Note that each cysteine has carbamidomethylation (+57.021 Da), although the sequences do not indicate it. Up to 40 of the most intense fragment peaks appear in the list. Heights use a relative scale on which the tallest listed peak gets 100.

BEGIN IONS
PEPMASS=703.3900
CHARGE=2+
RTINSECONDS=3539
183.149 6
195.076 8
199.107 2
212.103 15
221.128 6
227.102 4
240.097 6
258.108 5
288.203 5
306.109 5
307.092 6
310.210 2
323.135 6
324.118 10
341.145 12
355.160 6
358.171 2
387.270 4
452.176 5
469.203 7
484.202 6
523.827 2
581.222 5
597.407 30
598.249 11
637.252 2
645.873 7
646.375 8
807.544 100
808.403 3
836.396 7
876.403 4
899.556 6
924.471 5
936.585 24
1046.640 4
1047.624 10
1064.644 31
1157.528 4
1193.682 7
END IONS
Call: NPEQEPIPIVLR with an M+1 precursor [probable, 90%]
Modified residues: none; Formula: C63H105N17O19; Share of listed intensity explained: 85%; Protein: Rho GTPase-activating protein 1 (ARHGAP1, Q07960); Neutral mass: 1404.765 Da (M+1 peak); Residues whose order the peaks leave open: P6-I7, P8-I9, L11-R12
Fragment ions: 807.544 (y7) | 1064.644 (y9) | 597.407 (y5) | 936.585 (y8) | 212.103 (b2) | 341.145 (b3) | 598.249 (b5) | 324.118 (b3-NH3) | 1047.624 (y9-NH3) | 195.076 (b2-NH3) | 646.375 (y11++ isotope) | 1193.682 (y10) | 645.873 (y11++) | 469.203 (b4) | 240.097 (internal EQ-H2O) | 484.202 (internal PEQE) | 355.160 (internal PEQ) | 323.135 (b3-H2O) | 581.222 (b5-NH3) | 288.203 (y2) | 452.176 (b4-NH3) | 258.108 (internal EQ) | 1046.640 (y9-H2O) | 227.102 (internal PE) | 387.270 (y3) | 199.107 (internal PE-CO) | 310.210 (internal PIV)

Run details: The specimen is from Homo sapiens. The sample: material: exosomes (extracellular vesicles) from AML blasts; clinical group: acute myeloid leukemia; method: LC-MS/MS, Q Exactive. The proteins underwent trypsin digestion. Note that fragmentation was by HCD.